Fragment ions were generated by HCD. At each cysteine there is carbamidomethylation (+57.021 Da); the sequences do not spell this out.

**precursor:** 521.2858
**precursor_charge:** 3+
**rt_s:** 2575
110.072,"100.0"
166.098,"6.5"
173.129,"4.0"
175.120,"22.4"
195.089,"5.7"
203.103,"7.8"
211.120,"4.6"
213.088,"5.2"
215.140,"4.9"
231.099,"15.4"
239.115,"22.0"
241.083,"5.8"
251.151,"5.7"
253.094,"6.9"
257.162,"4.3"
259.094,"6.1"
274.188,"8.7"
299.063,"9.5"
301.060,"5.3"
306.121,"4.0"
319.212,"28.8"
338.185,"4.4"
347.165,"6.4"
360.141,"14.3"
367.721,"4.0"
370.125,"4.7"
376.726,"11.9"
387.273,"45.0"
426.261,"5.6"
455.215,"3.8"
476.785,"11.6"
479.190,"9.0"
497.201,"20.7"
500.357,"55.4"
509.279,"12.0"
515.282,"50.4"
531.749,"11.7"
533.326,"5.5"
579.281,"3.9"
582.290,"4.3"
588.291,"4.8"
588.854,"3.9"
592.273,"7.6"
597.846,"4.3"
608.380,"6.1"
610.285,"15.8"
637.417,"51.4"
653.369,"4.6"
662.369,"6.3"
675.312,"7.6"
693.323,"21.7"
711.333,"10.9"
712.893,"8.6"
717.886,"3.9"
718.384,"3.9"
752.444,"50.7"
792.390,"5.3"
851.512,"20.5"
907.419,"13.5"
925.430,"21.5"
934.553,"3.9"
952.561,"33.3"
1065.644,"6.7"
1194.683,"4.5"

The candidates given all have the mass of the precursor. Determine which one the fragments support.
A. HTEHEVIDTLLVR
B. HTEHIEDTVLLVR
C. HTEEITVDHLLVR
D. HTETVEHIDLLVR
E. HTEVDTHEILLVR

C
Series b and y, matched ions: 11 for A, 11 for B, 25 for C, 11 for D and 11 for E.

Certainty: confident
What each peak is:
| m/z | ion |
|---|---|
| 110.072 | immonium H |
| 175.120 | y1 |
| 203.103 | TE-CO internal |
| 211.120 | a2 |
| 213.088 | TE-H2O internal |
| 215.140 | IT internal |
| 231.099 | TE internal |
| 239.115 | b2 |
| 241.083 | EE-H2O internal |
| 251.151 | HL internal |
| 253.094 | DH internal |
| 257.162 | y2-NH3 |
| 259.094 | EE internal |
| 274.188 | y2 |
| 319.212 | y5 2+ |
| 347.165 | b6-H2O 2+ |
| 360.141 | TEE internal |
| 367.721 | y6-H2O 2+ |
| 376.726 | y6 2+ |
| 387.273 | y3 |
| 426.261 | y7 2+ |
| 476.785 | y8 2+ |
| 479.190 | b4-H2O |
| 497.201 | b4 |
| 500.357 | y4 |
| 515.282 | precursor-H2O 3+ |
| 531.749 | b9 2+ |
| 533.326 | y9 2+ |
| 579.281 | b10-H2O 2+ |
| 582.290 | a5 |
| 588.291 | b10 2+ |
| 592.273 | b5-H2O |
| 597.846 | y10 2+ |
| 610.285 | b5 |
| 637.417 | y5 |
| 653.369 | y11-H2O 2+ |
| 662.369 | y11 2+ |
| 693.323 | b6-H2O |
| 711.333 | b6 |
| 712.893 | y12 2+ |
| 752.444 | y6 |
| 792.390 | b7-H2O |
| 851.512 | y7 |
| 907.419 | b8-H2O |
| 925.430 | b8 |
| 934.553 | y8-H2O |
| 952.561 | y8 |
| 1065.644 | y9 |
| 1194.683 | y10 |